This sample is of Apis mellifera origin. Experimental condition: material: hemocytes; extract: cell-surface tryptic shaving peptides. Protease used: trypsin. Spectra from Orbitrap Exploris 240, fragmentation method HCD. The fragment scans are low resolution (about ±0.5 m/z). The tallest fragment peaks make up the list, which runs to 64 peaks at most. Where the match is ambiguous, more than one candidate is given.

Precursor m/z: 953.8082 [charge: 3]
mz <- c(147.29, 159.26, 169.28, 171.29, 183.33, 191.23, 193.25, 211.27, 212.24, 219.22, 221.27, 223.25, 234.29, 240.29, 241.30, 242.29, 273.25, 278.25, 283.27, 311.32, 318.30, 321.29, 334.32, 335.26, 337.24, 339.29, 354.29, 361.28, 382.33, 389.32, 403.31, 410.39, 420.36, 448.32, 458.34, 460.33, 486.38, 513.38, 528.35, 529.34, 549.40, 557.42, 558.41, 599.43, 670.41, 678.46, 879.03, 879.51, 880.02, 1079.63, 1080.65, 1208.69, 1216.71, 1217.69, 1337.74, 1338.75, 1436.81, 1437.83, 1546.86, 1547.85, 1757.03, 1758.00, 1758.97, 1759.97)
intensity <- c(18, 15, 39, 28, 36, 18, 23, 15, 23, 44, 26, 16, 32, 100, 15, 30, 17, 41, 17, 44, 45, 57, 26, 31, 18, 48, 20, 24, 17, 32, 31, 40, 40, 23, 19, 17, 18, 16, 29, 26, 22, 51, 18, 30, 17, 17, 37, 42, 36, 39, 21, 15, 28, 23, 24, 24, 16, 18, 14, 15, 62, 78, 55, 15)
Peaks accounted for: y1 at 147.29, imm W at 159.26, b2 at 171.29, y2 at 234.29, b5(2+) at 273.25, y3 at 321.29, b3 at 334.32, y4-NH3 at 403.31, y4 at 420.36, b4 at 448.32, b5-NH3 at 528.35, y5 at 549.40, b6-NH3 at 599.43, b7-NH3 at 670.41, y16(2+) at 879.03, y10 at 1079.63, y10 iso1 at 1080.65, y11 at 1216.71, y11 iso1 at 1217.69, y14 at 1546.86, y14 iso1 at 1547.85, y16 at 1757.03, y16 iso1 at 1758.00
Best match: IGYNPAAVAFVPISGWHGDNMLEVSSK [probable]
Modifications: none | Calculated mass: 2858.4061 Da | Share of listed intensity explained: 37% | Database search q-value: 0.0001 | Measured neutral mass: 2858.403 Da